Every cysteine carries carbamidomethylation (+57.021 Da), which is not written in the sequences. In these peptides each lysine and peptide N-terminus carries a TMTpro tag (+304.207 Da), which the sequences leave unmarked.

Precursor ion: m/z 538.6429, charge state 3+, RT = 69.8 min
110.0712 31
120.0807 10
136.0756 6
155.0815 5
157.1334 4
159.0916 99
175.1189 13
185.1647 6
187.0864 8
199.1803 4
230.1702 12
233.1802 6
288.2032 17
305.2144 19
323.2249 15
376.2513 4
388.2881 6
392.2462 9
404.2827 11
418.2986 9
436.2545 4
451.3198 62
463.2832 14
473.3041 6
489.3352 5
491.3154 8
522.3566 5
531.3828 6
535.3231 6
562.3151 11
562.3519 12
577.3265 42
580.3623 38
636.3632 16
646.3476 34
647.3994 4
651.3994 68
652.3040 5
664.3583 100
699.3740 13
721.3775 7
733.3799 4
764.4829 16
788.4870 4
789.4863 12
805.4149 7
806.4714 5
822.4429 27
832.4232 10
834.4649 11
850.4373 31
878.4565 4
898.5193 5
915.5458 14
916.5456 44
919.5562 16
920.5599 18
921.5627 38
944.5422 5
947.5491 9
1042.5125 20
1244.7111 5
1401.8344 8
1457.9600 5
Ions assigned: 451.3198: y1 | 580.3623: y2 | 651.3994: y3 | 764.4829: y4 | 392.2462: b1 | 463.2832: b2 | 577.3265: b3 | 664.3583: b4 | 850.4373: b5 | 562.3519: y2-H2O | 646.3476: b4-H2O | 832.4232: b5-H2O | 636.3632: a4 | 822.4429: a5 | 159.0916: Imm-W | 305.2144: tag ion
Candidate: SANSWLAEK [0.99]
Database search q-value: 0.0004; Protein: SBF1/SBF2 domain-containing protein (6430548M08Rikl, A6IZL7); Position in protein: 215-223; Organism: Rattus norvegicus; Order taken from the database: none

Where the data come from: The sample is from Rattus norvegicus. Experimental condition: material: hippocampus; time: young adult (8 weeks old at start); tmt mix: ethanol gavage and water gavage rats; fraction: 7. For digestion, trypsin was used. What were the spectra measured on? Q Exactive HF.